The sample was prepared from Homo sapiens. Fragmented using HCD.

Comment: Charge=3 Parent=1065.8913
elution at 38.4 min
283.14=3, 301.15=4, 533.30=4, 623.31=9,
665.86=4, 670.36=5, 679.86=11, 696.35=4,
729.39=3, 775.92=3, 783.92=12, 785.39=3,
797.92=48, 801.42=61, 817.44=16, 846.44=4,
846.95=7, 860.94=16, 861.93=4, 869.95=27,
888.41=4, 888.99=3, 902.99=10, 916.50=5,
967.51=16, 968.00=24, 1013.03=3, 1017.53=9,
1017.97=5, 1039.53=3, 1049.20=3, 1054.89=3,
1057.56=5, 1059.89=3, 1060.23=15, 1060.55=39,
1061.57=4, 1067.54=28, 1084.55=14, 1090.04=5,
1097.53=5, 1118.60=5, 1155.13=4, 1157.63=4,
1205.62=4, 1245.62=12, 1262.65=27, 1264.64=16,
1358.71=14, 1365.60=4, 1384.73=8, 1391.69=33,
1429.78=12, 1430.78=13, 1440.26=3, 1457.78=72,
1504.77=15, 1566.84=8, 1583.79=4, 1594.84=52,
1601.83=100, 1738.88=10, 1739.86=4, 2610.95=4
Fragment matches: 533.30 [y5], 670.36 [y6 +H], 817.44 [y7 +F], 916.50 [y8 +V], 1118.60 [y10 +TT], 1205.62 [y11 +S], 1262.65 [y12 +G], 1391.69 [y13 +E], 696.35 [y13(2+)], 1504.77 [y14 +I], 1601.83 [y15 +P], 801.42 [y15(2+)], 1738.88 [y16 +H], 869.95 [y16(2+)], 301.15 [b3 +NSV], 888.41 [b8], 1245.62 [b11 +PLF], 623.31 [b11(2+)], 1358.71 [b12 +L], 679.86 [b12(2+)], 1457.78 [b13 +V], 729.39 [b13(2+)], 1594.84 [b14 +H], 797.92 [b14(2+)], 846.44 [b15(2+) +P], 902.99 [b16(2+) +I], 967.51 [b17(2+) +E], 1039.53 [b19(2+) +GS], 1090.04 [b20(2+) +T], 860.94 [y16-H2O(2+)], 283.14 [b3-H2O], 1429.78 [a13], 1566.84 [a14], 1059.89 [p-H2O(3+)], 846.95 [b15(2+)+i], 968.00 [b17(2+)+i], 1430.78 [a13+i]
Top hit: NSVQSSERPLFLVHPIEGSTTVFHSLASR 0.99
Theoretical neutral mass: 3194.6473 Da; Bonds covered: 16 of 28; Source protein: Fatty acid synthase (FASN, P49327); Residues: 2235-2263; Observed mass: 3194.652 Da; Order taken from the database: N1-V3, Q4-R8, P9-F11, S25-R29